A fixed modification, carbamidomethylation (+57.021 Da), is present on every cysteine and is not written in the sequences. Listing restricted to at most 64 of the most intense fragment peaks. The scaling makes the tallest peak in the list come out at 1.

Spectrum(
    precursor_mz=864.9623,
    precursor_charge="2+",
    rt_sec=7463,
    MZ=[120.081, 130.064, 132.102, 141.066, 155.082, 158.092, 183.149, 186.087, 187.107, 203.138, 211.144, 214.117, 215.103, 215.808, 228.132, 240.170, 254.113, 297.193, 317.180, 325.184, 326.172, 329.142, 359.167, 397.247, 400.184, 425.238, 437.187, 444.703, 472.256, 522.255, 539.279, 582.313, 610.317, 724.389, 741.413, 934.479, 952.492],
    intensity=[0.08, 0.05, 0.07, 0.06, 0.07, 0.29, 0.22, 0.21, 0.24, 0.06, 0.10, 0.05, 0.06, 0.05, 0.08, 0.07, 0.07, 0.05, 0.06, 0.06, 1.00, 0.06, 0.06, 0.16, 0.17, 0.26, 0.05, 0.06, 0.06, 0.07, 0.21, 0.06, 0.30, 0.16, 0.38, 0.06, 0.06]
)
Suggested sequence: GAVSTTFGPGIPLDVNAL
Confidence: 0.70
Other candidates: GAVSTTFGPGIPLDVNAI (prob. 0.20)
These differ only by I and L, which have the same mass.
Assigned peaks (best match): {"immonium F": 120.081, "y1": 132.102, "y2": 203.138, "b3": 228.132, "y3": 317.180, "y7-17": 724.389, "y7": 741.413}

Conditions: Origin (species): Microbacterium sp. LEw-1055. Sample conditions: strain: Viu22. Proteins were proteolysed with trypsin. Acquisition instrument: Q Exactive HF.